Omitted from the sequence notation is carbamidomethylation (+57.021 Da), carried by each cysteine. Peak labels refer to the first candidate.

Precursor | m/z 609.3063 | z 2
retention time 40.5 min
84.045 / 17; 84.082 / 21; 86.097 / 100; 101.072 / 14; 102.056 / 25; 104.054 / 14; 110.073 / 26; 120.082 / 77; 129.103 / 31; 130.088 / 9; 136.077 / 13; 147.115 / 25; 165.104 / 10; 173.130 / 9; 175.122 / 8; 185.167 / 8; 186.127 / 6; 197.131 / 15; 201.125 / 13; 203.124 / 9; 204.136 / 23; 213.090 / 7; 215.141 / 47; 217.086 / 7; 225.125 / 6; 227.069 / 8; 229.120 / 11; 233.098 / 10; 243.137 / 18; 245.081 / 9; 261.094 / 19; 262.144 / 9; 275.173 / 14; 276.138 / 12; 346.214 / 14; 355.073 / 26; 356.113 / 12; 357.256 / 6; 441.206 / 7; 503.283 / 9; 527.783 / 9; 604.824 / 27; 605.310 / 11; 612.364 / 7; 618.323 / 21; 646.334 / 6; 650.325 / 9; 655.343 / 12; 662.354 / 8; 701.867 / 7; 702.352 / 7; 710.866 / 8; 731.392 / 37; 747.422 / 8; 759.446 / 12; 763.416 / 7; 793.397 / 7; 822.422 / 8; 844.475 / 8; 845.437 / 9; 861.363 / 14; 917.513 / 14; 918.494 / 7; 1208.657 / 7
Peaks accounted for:
| m/z | ion |
|---|---|
| 84.045 | immonium E-H2O |
| 84.082 | immonium K-NH3 |
| 86.097 | immonium L/I |
| 101.072 | immonium Q |
| 102.056 | a1 |
| 129.103 | y1-H2O |
| 130.088 | y1-NH3 |
| 147.115 | y1 |
| 217.086 | a2 |
| 227.069 | b2-H2O |
| 245.081 | b2 |
| 262.144 | y2 |
| 356.113 | b3-H2O |
| 503.283 | y4 |
| 618.323 | y5 |
| 731.392 | y6 |
| 844.475 | y7 |
Sequence: EDELLDLQDK, almost certain
Modifications: none; Calculated monoisotopic mass: 1216.5823 Da; Matched intensity: 36%; Bonds covered: 7 of 9; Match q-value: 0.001; Protein: Leucine zipper protein 1 (LUZP1, Q86V48); Organism: Homo sapiens; Observed mass: 1216.598 Da; Order not fixed by the main ion series: E1-D2, L7-Q8

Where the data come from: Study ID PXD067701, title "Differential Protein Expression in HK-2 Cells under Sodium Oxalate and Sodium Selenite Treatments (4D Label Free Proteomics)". Organism of origin: Homo sapiens. Enzyme: trypsin. Acquisition: HCD on Q Exactive.